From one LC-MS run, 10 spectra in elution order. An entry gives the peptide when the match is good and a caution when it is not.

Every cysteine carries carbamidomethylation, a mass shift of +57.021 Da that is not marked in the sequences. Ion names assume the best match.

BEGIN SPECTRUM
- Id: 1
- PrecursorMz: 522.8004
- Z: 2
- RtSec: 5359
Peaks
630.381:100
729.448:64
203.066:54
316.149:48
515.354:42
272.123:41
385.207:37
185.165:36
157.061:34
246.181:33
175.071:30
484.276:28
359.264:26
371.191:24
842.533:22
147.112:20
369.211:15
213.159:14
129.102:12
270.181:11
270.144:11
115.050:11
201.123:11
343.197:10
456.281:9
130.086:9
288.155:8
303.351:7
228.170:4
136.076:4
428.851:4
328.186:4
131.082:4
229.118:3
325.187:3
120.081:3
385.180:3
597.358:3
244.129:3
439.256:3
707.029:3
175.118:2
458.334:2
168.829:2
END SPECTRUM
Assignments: 630.38 y_6 | 729.45 y_7 | 203.07 b_2 | 316.15 b_3 | 515.35 y_5 | 272.12 internal VDG | 385.21 internal LVDG | 185.17 internal LV-CO | 246.18 y_2 | 175.07 a_2 | 359.26 y_3 | 371.19 internal VDGV | 842.53 y_8 | 147.11 y_1 | 213.16 internal LV | 129.10 y_1-H2O | 270.18 internal GVI | 201.12 internal DL-CO | 130.09 y_1-NH3 | 288.16 a_3 | 228.17 y_2-H2O | 328.19 internal DLV | 229.12 internal DL | 458.33 y_4
Top hit: SDLVDGVIVK
Posterior probability: 99%
Mods: none
Formula: C46H81N11O16
Bonds covered: 8 of 9

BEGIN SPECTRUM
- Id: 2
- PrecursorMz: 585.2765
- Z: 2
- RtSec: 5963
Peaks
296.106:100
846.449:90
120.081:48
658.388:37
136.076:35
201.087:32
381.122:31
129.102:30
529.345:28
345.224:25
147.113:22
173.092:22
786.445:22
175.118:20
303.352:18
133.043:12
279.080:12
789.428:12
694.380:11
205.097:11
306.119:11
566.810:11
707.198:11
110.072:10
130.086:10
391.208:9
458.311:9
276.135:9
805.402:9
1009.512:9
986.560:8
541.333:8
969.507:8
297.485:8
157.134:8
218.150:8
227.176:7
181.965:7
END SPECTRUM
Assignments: 296.11 a_2 | 846.45 y_8 | 658.39 y_6 | 136.08 Imm-Y | 201.09 internal EA | 381.12 b_3 | 529.35 y_5 | 345.22 y_3 | 173.09 internal EA-CO | 175.12 y_1 | 133.04 a_1 | 789.43 y_7 | 458.31 y_4 | 1009.51 y_9
Top hit: CYGMEAIGLR
Posterior probability: 99%
Mods: only the fixed ones
Formula: C49H80N14O15S2
Bonds covered: 8 of 9

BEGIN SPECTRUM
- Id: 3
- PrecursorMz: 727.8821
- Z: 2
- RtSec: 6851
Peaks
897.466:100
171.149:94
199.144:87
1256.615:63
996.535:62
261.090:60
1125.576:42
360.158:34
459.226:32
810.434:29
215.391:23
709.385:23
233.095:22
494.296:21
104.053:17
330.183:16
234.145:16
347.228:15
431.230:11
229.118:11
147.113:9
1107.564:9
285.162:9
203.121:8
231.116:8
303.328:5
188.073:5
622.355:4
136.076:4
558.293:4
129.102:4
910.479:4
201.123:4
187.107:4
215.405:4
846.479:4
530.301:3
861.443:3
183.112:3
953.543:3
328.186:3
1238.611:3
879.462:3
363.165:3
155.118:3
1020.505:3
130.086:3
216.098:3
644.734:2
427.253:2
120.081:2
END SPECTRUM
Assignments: 897.47 y_8 | 171.15 a_2 | 199.14 b_2 | 1256.62 y_11 | 996.54 y_9 | 261.09 internal ME | 1125.58 y_10 | 360.16 internal VME | 459.23 b_4 | 810.43 y_7 | 709.39 y_6 | 233.10 internal ME-CO | 494.30 y_4 | 104.05 Imm-M | 330.18 b_3 | 234.15 y_2 | 347.23 y_3 | 431.23 a_4 | 229.12 internal EV | 147.11 y_1 | 1107.56 y_10-H2O | 203.12 internal VM-CO | 231.12 internal VM | 622.36 y_5 | 558.29 b_5 | 129.10 y_1-H2O | 201.12 internal LS | 187.11 internal VS | 530.30 a_5 | 183.11 internal LS-H2O | 1238.61 y_11-H2O | 879.46 y_8-H2O | 363.17 internal SQF | 130.09 y_1-NH3 | 216.10 internal SQ | 120.08 Imm-F
Top hit: VVMEVSTSQFLSK
Posterior probability: 99%
Mods: none
Formula: C64H107N15O21S
Bonds covered: 11 of 12

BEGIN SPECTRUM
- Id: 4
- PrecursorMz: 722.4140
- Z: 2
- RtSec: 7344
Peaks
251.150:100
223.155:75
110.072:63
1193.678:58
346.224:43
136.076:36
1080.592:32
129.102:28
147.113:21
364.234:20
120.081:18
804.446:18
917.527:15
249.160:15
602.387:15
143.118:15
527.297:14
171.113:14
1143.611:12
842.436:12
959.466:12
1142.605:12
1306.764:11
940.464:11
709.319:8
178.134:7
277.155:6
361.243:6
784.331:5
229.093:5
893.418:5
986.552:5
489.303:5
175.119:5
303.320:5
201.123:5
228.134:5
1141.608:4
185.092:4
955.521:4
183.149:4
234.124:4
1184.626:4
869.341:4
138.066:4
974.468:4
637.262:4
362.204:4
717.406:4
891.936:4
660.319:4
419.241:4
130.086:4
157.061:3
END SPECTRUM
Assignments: 251.15 b_2 | 223.16 a_2 | 110.07 Imm-H | 1193.68 y_10 | 346.22 b_3-H2O | 136.08 Imm-Y | 1080.59 y_9 | 129.10 y_1-H2O | 147.11 y_1 | 364.23 b_3 | 804.45 y_7 | 917.53 y_8 | 249.16 internal LY-CO | 602.39 y_5 | 527.30 b_4 | 842.44 b_7 | 1306.76 y_11 | 277.16 internal LY | 361.24 y_3 | 489.30 y_4 | 201.12 internal IS | 955.52 b_8 | 1184.63 b_10 | 717.41 y_6 | 130.09 y_1-NH3
Top hit: HLLYISDLQTLK
Posterior probability: 99%
Mods: none
Formula: C67H110N16O19
Bonds covered: 11 of 11

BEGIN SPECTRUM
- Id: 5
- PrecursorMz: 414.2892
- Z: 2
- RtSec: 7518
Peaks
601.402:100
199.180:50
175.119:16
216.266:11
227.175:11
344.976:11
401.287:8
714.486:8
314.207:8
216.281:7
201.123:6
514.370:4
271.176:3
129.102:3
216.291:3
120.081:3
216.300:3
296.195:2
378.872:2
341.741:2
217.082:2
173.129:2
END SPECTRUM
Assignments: 601.40 y_5 | 199.18 a_2 | 175.12 y_1 | 227.18 b_2 | 401.29 y_3 | 714.49 y_6 | 314.21 b_3 | 201.12 internal IS | 514.37 y_4 | 271.18 y_2-NH3 | 296.20 b_3-H2O | 173.13 internal IS-CO
Top hit: IISILLR
Posterior probability: 90%
Mods: none
Formula: C39H74N10O9
Bonds covered: 5 of 6

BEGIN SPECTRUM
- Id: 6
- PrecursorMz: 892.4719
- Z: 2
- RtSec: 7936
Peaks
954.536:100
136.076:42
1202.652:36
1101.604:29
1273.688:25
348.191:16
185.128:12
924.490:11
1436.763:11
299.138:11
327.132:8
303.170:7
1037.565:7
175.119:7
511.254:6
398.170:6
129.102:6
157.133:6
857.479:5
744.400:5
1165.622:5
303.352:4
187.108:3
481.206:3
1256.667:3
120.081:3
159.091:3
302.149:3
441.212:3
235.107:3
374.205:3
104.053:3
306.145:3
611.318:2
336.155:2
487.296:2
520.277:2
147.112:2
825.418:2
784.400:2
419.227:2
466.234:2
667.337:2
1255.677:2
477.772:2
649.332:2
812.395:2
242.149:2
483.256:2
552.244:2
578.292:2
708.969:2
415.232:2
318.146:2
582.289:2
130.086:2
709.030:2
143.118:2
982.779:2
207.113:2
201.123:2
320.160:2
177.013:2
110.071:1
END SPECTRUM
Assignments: 954.54 y_8 | 136.08 Imm-Y | 1202.65 y_10 | 1101.60 y_9 | 1273.69 y_11 | 348.19 b_3 | 185.13 b_2 | 1436.76 y_12 | 299.14 internal YY-CO | 327.13 internal YY | 175.12 y_1 | 511.25 b_4 | 398.17 internal YYA | 157.13 a_2 | 857.48 y_7 | 744.40 y_6 | 1256.67 y_11-NH3 | 120.08 Imm-F | 302.15 internal ATF-H2O | 235.11 internal YA | 336.16 internal YAT | 487.30 y_4 | 667.34 internal PIQEQA | 1255.68 y_11-H2O | 477.77 y_8 2+ | 812.40 b_7-H2O | 242.15 internal IQ | 483.26 a_4 | 318.15 internal YAT-H2O | 582.29 b_5 | 207.11 internal YA-CO | 320.16 internal ATF
Top hit: ALYYATFPIQEQALR
Posterior probability: 99%
Mods: none
Formula: C84H126N20O23
Bonds covered: 10 of 14

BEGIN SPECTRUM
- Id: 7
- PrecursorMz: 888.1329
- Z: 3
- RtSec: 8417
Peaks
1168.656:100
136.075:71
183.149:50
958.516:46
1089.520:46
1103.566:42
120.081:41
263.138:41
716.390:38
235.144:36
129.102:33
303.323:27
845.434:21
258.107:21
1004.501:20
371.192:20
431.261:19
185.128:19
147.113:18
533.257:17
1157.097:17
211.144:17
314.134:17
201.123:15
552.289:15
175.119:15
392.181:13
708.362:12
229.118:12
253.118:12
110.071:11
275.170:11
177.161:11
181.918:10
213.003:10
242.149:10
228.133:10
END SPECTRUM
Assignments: 1168.66 y_11 | 136.08 Imm-Y | 183.15 internal PI-CO | 958.52 y_9 | 1103.57 b_10 | 263.14 b_2 | 716.39 y_7 | 235.14 a_2 | 129.10 y_1-H2O | 845.43 y_8 | 258.11 internal EQ | 1004.50 b_9 | 431.26 y_4 | 147.11 y_1 | 211.14 internal PI | 201.12 internal EV-CO | 552.29 b_10 2+ | 392.18 b_3 | 229.12 internal EV | 275.17 y_2 | 228.13 internal VQ
Top hit: VYEVGKEQAVLM[Oxidation]MPILEGLDGVQK
Posterior probability: 45%
Could also be: VYEVGKEQAVLMM[Oxidation]PILEGLDGVQK, 45%
These differ only in where the modification sits.

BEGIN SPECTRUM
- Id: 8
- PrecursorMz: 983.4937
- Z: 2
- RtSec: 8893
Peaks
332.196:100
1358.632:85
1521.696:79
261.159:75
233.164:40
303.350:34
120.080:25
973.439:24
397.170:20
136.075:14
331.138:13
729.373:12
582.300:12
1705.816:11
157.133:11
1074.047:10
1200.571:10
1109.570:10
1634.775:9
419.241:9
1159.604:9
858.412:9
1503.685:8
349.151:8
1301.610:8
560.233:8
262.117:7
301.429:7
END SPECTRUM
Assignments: 332.20 b_3 | 1358.63 y_11 | 1521.70 y_12 | 261.16 b_2 | 233.16 a_2 | 120.08 Imm-F | 973.44 y_7 | 136.08 Imm-Y | 729.37 y_5 | 582.30 y_4 | 1705.82 y_14 | 1200.57 y_9 | 1634.78 y_13 | 419.24 y_3 | 858.41 y_6 | 1503.69 y_12-H2O | 1301.61 y_10
Top hit: FLAIYGTNLDEFYMIR
Posterior probability: 99%
Mods: none
Formula: C93H136N20O25S
Bonds covered: 11 of 15

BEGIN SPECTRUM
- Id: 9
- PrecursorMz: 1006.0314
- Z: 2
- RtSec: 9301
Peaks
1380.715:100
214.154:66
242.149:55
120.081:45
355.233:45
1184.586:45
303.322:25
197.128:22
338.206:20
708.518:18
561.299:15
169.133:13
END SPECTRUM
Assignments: 1380.72 y_13 | 214.15 a_2 | 242.15 b_2 | 120.08 Imm-F | 355.23 b_3 | 1184.59 y_11 | 197.13 internal PV | 338.21 b_3-NH3 | 561.30 y_6 | 169.13 internal PV-CO
Top hit: QILFEPVFAEYIQAASGK
Posterior probability: 90%
Mods: none
Formula: C95H143N21O27
Bonds covered: 5 of 17

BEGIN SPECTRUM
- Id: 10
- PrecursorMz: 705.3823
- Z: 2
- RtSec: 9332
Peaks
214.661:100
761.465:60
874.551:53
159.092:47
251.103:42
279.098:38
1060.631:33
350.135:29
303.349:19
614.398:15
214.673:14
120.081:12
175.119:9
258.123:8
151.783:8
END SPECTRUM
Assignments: 761.47 y_6 | 874.55 y_7 | 159.09 Imm-W | 251.10 a_2 | 279.10 b_2 | 1060.63 y_8 | 350.14 b_3 | 614.40 y_5 | 120.08 Imm-F | 175.12 y_1 | 258.12 internal AW
Top hit: DYAWLFVQVLR
Posterior probability: 99%
Mods: none
Formula: C69H100N16O16
Bonds covered: 6 of 10

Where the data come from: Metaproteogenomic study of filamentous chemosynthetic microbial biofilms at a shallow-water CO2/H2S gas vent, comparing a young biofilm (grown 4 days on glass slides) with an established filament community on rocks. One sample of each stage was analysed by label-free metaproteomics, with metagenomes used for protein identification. Recorded for this sample: organism: microbial mat metagenome (Epsilon- and Gammaproteobacteria); material: filamentous microbial biofilm; setting: shallow-water marine gas vent, about 3 m depth; extract: total protein, Laemmli buffer and urea, in-gel trypsin digest; method: label-free nanoLC-MS/MS, C18, Q Exactive HF, data-dependent acquisition. Protein digestion was performed with trypsin.